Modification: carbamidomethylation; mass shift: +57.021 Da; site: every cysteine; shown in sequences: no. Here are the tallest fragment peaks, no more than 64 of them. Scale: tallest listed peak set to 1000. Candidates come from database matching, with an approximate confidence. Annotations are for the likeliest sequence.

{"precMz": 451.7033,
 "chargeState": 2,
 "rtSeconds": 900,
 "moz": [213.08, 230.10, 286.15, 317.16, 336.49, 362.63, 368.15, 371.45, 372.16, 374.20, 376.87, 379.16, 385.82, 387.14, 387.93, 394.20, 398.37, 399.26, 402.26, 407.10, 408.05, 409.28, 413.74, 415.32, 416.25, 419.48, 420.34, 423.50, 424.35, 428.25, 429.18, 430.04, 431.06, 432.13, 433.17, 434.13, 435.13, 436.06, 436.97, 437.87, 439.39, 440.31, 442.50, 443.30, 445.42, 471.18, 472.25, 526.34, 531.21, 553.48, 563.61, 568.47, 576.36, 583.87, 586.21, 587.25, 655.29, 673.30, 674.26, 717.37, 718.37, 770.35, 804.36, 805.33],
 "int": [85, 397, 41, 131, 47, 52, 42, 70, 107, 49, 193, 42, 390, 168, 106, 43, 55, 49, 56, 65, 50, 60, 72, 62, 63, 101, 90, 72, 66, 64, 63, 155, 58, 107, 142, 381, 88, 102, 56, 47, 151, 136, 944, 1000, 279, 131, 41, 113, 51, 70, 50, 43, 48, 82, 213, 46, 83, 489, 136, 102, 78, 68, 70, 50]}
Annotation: 230.10 y2 +PN; 317.16 y3 +S; 432.13 y4 +D; 531.21 y5 +V; 372.16 b3 +FSH; 471.18 b4 +V; 586.21 b5 +D; 673.30 b6 +S; 770.35 b7 +P; 385.82 b7++; 213.08 y2-NH3; 655.29 b6-H2O; 442.50 prec-H2O++; 472.25 b4 isotope; 587.25 b5 isotope; 674.26 b6 isotope
Leading candidate: FSHVDSPN, near certain
Modified residues: none
Monoisotopic mass: 901.3930 Da
Error: -1.0 ppm
Explained intensity: 40%
Observed mass: 901.392 Da

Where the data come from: Sample details: run type: standard; material: synthetic tryptic peptide pool. Measured on Orbitrap Fusion ETD (CID). MS2 resolution: low (0.5 m/z tolerance). The peptides are synthetic standards.